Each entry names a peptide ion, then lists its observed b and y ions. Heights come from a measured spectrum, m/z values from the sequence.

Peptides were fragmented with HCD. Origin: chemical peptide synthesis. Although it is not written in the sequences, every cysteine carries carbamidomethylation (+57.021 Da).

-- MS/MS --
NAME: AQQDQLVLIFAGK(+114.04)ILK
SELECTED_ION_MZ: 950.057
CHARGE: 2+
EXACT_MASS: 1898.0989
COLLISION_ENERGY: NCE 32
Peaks
• Masse 147.113 Int. 0.06 [y1]
• Masse 200.103 Int. 0.26 [b2]
• Masse 260.197 Int. 0.04 [y2]
• Masse 328.162 Int. 0.14 [b3]
• Masse 373.281 Int. 0.08 [y3]
• Masse 443.188 Int. 0.10 [b4]
• Masse 571.247 Int. 0.11 [b5]
• Masse 615.419 Int. 0.06 [y4]
• Masse 672.440 Int. 0.28 [y5]
• Masse 684.331 Int. 0.23 [b6]
• Masse 743.477 Int. 0.24 [y6]
• Masse 783.400 Int. 0.12 [b7]
• Masse 890.546 Int. 0.74 [y7]
• Masse 896.484 Int. 0.12 [b8]
• Masse 1003.630 Int. 0.63 [y8]
• Masse 1116.714 Int. 1.00 [y9]
• Masse 1215.782 Int. 0.80 [y10]
• Masse 1328.866 Int. 0.33 [y11]
• Masse 1456.925 Int. 0.11 [y12]
• Masse 1571.952 Int. 0.20 [y13]
• Masse 1700.010 Int. 0.05 [y14]

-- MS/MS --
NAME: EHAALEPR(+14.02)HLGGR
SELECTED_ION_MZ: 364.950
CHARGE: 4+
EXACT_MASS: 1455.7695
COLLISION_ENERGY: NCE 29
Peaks
• Masse 175.119 Int. 0.07 [y1]
• Masse 201.627 Int. 0.03 [y4 2+]
• Masse 232.140 Int. 0.02 [y2]
• Masse 267.109 Int. 0.11 [b2]
• Masse 269.496 Int. 0.27 [y7 3+]
• Masse 270.156 Int. 0.03 [y5 2+]
• Masse 289.162 Int. 0.42 [y3]
• Masse 338.146 Int. 0.10 [b3]
• Masse 355.214 Int. 0.02 [y6 2+]
• Masse 402.246 Int. 0.14 [y4]
• Masse 403.741 Int. 1.00 [y7 2+]
• Masse 409.183 Int. 0.12 [b4]
• Masse 459.743 Int. 0.05 [b8 2+]
• Masse 468.262 Int. 0.16 [y8 2+]
• Masse 522.267 Int. 0.04 [b5]
• Masse 524.804 Int. 0.21 [y9 2+]
• Masse 539.305 Int. 0.09 [y5]
• Masse 560.323 Int. 0.07 [y10 2+]

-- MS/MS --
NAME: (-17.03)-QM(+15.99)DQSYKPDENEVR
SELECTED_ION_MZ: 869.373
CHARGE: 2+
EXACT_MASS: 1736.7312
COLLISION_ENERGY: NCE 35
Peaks
• Masse 175.119 Int. 0.09 [y1]
• Masse 259.075 Int. 0.12 [b2]
• Masse 274.187 Int. 0.14 [y2]
• Masse 374.102 Int. 0.11 [b3]
• Masse 429.701 Int. 0.02 [y7 2+]
• Masse 493.749 Int. 0.05 [y8 2+]
• Masse 502.160 Int. 0.06 [b4]
• Masse 517.273 Int. 0.06 [y4]
• Masse 575.280 Int. 0.01 [y9 2+]
• Masse 589.192 Int. 0.08 [b5]
• Masse 618.796 Int. 0.02 [y10 2+]
• Masse 646.315 Int. 0.21 [y5]
• Masse 682.826 Int. 0.03 [y11 2+]
• Masse 740.339 Int. 0.01 [y12 2+]
• Masse 761.342 Int. 0.05 [y6]
• Masse 858.395 Int. 1.00 [y7]
• Masse 986.490 Int. 0.20 [y8]
• Masse 1149.553 Int. 0.10 [y9]
• Masse 1236.585 Int. 0.08 [y10]

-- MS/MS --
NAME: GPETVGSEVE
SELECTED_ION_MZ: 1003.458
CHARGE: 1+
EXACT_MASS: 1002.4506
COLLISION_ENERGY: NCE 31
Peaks
• Masse 155.081 Int. 0.38 [b2]
• Masse 247.129 Int. 0.28 [y2]
• Masse 284.124 Int. 1.00 [b3]
• Masse 385.172 Int. 1.00 [b4]
• Masse 484.240 Int. 0.86 [b5]
• Masse 619.293 Int. 0.30 [y6]
• Masse 757.336 Int. 0.56 [b8]
• Masse 856.405 Int. 0.32 [b9]